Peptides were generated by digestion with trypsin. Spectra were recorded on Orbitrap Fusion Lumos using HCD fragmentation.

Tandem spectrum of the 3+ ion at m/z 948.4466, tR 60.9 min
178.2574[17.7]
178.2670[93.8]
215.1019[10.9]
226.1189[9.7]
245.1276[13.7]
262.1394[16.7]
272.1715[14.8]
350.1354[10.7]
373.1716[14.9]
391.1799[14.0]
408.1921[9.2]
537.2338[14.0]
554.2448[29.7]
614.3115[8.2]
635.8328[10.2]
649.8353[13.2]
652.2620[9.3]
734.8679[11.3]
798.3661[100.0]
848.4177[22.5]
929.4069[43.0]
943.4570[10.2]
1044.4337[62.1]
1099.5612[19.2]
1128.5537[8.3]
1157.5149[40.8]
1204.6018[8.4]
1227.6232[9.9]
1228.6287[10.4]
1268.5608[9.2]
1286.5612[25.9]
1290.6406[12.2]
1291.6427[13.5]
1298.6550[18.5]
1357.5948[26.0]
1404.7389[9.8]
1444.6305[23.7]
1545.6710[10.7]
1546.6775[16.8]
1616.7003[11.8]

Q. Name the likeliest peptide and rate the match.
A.
* VDDKDKIEGVGAATSAELDMPFYEDK 99%

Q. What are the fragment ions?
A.
262.1394 → y2
391.1799 → y3
554.2448 → y4
798.3661 → y6
929.4069 → y7
1044.4337 → y8
1157.5149 → y9
1286.5612 → y10
1357.5948 → y11
1444.6305 → y12
1545.6710 → y13
1616.7003 → y14
215.1019 → b2
1099.5612 → b10
1227.6232 → b12
614.3115 → b12++
1298.6550 → b13
649.8353 → b13++
373.1716 → y3-H2O
1268.5608 → y10-H2O
734.8679 → b15-H2O++
245.1276 → int PF
408.1921 → int PFY
537.2338 → int PFYE
652.2620 → int PFYED
1228.6287 → b12 13C
1546.6775 → y13 13C

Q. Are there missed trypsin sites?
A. 2, C-terminal to K4 and K6.